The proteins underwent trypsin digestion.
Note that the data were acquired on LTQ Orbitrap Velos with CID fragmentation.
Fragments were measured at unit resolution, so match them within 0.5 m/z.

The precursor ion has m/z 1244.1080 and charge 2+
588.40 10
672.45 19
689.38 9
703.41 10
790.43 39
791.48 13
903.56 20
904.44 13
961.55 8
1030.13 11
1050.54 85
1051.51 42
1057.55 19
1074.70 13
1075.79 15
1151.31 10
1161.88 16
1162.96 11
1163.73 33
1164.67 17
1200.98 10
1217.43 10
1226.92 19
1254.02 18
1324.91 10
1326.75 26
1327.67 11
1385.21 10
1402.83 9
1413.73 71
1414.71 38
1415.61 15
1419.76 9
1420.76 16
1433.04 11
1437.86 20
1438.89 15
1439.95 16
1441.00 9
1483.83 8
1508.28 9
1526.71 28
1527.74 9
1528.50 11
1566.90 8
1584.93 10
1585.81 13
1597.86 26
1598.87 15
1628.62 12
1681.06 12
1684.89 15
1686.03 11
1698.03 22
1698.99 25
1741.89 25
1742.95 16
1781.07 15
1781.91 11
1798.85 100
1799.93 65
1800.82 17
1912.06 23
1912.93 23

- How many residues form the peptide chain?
  Length: 23 residues.

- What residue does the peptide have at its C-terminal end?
  Lysine, K.

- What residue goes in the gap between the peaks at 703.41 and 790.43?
  A difference of 87.02 is observed; it matches serine (S), residue mass 87.03.

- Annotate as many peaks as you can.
  m/z 588.40: y_4
m/z 703.41: y_5 +D
m/z 790.43: y_6 +S
m/z 903.56: y_7 +L
m/z 1050.54: y_8 +F
m/z 1163.73: y_9 +I
m/z 1326.75: y_10 +Y
m/z 1413.73: y_11 +S
m/z 1526.71: y_12 +L
m/z 1597.86: y_13 +A
m/z 1684.89: y_14 +S
m/z 1741.89: y_15 +G
m/z 1798.85: y_16 +G
m/z 1912.06: y_17 +I
m/z 689.38: b_7
m/z 961.55: b_11
m/z 1074.70: b_12 +L
m/z 1437.86: b_15 +SYI
m/z 1584.93: b_16 +F
m/z 1698.03: b_17 +L
m/z 672.45: b_7-NH3
m/z 1057.55: b_12-NH3
m/z 1419.76: b_15-H2O
m/z 1420.76: b_15-NH3
m/z 1566.90: b_16-H2O
m/z 791.48: y_6 isotope
m/z 904.44: y_7 isotope
m/z 1051.51: y_8 isotope
m/z 1164.67: y_9 isotope
m/z 1327.67: y_10 isotope
m/z 1414.71: y_11 isotope
m/z 1438.89: b_15 isotope
m/z 1527.74: y_12 isotope
m/z 1598.87: y_13 isotope
m/z 1686.03: y_14 isotope
m/z 1698.99: b_17 isotope
m/z 1742.95: y_15 isotope
m/z 1799.93: y_16 isotope
m/z 1912.93: y_17 isotope

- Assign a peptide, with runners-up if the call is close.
  AGAVNYIGGSALSYIFLSDDYYK [firm]